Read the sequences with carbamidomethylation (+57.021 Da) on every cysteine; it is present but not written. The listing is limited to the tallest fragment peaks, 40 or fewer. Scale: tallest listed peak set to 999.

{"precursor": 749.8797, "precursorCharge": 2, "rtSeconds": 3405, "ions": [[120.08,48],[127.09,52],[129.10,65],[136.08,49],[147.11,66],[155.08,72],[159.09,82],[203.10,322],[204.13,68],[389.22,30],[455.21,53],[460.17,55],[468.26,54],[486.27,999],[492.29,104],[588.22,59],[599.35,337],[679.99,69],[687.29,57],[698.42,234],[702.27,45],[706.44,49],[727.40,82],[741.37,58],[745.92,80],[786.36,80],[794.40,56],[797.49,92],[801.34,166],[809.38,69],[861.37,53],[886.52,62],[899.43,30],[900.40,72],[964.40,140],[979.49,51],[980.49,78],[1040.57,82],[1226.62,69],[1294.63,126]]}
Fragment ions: {"y1 +K": 147.11, "y2 +G": 204.13, "y4 +GQ": 389.22, "y5 +P": 486.27, "y6 +L": 599.35, "y7 +V": 698.42, "y8 +V": 797.49, "y10 +DQ": 1040.57, "b7": 702.27, "b8 +V": 801.34, "b9 +V": 900.40, "y1-H2O": 129.10, "parent-NH3 2+": 741.37, "PG-CO internal": 127.09, "PG internal": 155.08}
Best candidate: [Carbamyl]-AGTGEDQVVLPGQGK (0.99)
Calculated mass: 1497.7423 Da; Protein's organism: Homo sapiens; Precursor neutral mass: 1497.745 Da; Order not shown by the fragments: A1-E5, D6-Q7, G12-Q13

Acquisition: The sample originates from Homo sapiens. Experimental condition: strain: U2OS; treatment: untreated; time: 0 h; extract: His10-SUMO-2 conjugate purification (denaturing). Cleavage enzyme: trypsin. Which fragmentation method? HCD.